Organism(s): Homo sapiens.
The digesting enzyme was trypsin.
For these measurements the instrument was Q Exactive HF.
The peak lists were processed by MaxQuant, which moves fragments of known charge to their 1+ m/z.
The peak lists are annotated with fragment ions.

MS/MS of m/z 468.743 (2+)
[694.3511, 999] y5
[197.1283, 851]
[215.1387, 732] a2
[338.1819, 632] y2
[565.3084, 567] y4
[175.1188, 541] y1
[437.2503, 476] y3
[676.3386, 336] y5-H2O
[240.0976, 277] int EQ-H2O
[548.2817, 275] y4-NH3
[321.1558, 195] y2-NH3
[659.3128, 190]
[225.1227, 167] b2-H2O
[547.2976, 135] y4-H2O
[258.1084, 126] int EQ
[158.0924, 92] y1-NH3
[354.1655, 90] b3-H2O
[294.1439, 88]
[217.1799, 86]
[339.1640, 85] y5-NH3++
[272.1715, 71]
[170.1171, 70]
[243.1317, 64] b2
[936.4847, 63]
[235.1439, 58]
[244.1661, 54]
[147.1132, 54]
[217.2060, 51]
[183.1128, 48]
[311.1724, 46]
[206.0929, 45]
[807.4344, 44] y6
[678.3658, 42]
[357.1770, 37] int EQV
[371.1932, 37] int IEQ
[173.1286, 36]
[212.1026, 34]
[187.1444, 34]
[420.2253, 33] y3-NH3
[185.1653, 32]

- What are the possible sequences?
  EIEQVYR (prob. 0.99)

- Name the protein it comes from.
  Periphilin-1 (PPHLN1, Q8NEY8), residues 300 to 306.

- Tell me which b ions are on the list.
  b2.